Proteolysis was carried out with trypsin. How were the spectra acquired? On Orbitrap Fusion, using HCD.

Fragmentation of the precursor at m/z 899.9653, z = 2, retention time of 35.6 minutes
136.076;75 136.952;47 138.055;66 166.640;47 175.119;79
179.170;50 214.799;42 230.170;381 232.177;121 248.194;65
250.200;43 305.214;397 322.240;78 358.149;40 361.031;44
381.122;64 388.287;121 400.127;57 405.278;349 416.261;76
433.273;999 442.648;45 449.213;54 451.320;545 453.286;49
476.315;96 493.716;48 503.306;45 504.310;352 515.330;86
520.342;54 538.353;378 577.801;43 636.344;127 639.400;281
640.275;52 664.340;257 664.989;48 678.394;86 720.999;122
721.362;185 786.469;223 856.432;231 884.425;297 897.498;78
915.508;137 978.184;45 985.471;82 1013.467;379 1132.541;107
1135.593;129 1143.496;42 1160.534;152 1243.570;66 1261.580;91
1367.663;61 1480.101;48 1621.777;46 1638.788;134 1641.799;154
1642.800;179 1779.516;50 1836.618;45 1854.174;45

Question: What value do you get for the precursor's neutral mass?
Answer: The calculation (m/z − 1.00728) × 2 returns 1797.916 Da.

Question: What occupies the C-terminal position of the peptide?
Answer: Lysine, symbol K.

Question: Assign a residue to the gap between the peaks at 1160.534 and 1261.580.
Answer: It works out to 101.046, which fits threonine (T) (residue mass 101.048).

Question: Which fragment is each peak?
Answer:
* 433.273 = b1+
* 451.320 = y1+
* 305.214 = tag ion
* 1013.467 = b6+
* 538.353 = y2+
* 504.310 = b2+
* 405.278 = a1+
* 884.425 = b5+
* 639.400 = y3+
* 664.340 = b3+
* 856.432 = a5+
* 786.469 = y4+
* 721.362 = b4+
* 1160.534 = b7+
* 915.508 = y5+
* 1135.593 = y7+
* 636.344 = a3+
* 1132.541 = a7+
* 476.315 = a2+
* 1261.580 = b8+
* 985.471 = a6+
* 897.498 = y5-H2O+
* 136.076 = imm. Y
* 1243.570 = b8-H2O+
* 381.122 = C(+57.02)GY internal
* 520.342 = y2-H2O+

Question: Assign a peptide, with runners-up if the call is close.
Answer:
#1 (+304.21)-QAC(+57.02)GYEFTSK(+304.21): 0.99

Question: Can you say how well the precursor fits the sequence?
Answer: The calculated value is m/z 899.9681, and the resulting error is -3.1 ppm.

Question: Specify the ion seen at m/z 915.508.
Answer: The peak at m/z 915.508 is y5+: the last 5 residues (EFTSK), charge 1+.